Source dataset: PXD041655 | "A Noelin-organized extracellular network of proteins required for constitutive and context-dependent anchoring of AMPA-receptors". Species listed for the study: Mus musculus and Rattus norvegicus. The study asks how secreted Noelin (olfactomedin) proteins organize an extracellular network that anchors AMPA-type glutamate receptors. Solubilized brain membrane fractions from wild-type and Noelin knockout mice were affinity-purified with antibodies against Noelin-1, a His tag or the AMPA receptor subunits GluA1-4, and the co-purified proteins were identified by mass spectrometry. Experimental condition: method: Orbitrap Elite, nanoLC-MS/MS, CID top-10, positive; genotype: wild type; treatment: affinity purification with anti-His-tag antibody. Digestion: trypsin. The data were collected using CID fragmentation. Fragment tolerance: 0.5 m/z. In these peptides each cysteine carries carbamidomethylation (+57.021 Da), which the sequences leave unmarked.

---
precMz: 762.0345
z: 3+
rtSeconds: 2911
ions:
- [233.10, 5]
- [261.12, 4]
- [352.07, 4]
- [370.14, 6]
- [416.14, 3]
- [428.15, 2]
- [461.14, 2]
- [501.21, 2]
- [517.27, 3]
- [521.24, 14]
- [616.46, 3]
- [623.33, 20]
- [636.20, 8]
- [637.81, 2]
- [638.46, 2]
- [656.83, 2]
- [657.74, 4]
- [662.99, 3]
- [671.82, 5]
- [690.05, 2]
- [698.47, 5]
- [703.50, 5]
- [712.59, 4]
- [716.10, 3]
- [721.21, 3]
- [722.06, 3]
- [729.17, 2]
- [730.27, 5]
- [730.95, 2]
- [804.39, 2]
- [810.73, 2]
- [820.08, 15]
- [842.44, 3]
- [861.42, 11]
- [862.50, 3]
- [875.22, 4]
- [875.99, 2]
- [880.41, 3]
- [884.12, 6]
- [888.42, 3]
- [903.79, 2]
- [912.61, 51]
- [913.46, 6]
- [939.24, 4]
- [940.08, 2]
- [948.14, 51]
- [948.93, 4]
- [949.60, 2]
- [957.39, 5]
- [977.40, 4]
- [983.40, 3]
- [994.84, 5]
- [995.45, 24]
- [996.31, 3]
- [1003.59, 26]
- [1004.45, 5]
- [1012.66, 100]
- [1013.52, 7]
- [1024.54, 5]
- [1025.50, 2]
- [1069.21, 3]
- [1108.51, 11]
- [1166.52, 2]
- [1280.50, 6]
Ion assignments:
| m/z | ion |
|---|---|
| 517.27 | y4 |
| 616.46 | y5 +V |
| 804.39 | y7 +TS |
| 861.42 | y8 +G |
| 1024.54 | y9 +Y |
| 637.81 | y11^2 +HL |
| 820.08 | y14^2 +YNS |
| 884.12 | y15^2 +Q |
| 912.61 | y16^2 +G |
| 948.14 | y17^2 +A |
| 1012.66 | y18^2 +E |
| 1069.21 | y19^2 +I |
| 261.12 | b2 +FI |
| 712.59 | b12^2 |
| 1003.59 | y18-18^2 |
| 233.10 | a2 |
| 862.50 | y8 iso1 |
| 1025.50 | y9 iso1 |
Interpretation: FIEAGQYNSHLYGTSVQS[Formyl]VR, 85%
PTMs: formylation on S18; Calculated mass: 2283.0920 Da; Matched intensity: 57%; Cleavages seen: 12 of 19; Measured neutral mass: 2283.082 Da